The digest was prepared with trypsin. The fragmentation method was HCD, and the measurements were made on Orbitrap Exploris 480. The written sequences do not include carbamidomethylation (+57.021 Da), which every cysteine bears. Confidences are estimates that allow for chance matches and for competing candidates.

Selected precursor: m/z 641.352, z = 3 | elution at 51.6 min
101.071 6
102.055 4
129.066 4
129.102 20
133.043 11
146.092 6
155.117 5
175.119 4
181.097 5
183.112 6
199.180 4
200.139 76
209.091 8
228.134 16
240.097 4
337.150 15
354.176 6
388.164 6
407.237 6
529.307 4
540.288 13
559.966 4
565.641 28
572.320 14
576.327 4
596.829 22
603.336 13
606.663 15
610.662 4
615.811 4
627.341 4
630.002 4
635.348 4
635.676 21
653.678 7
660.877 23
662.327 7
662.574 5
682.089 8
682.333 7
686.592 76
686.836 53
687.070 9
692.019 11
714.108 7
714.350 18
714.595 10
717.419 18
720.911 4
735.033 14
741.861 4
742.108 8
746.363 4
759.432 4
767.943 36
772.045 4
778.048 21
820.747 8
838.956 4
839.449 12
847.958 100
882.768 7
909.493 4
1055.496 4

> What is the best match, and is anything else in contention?
#1 NICTLKLHENIARPSR (very strong)

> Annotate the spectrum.
102.055 -> Imm-E, 133.043 -> Imm-C(cam), 175.119 -> y1, 200.139 -> a2, 228.134 -> b2, 388.164 -> b3, 407.237 -> y7^2, 540.288 -> y9^2, 565.641 -> y14^3, 596.829 -> y10^2, 603.336 -> y15^3, 635.348 -> p-H2O^3, 635.676 -> p-NH3^3, 660.877 -> y11^2, 717.419 -> y12^2, 759.432 -> y13-NH3^2, 767.943 -> y13^2, 838.956 -> y14-H2O^2, 839.449 -> y14-NH3^2, 847.958 -> y14^2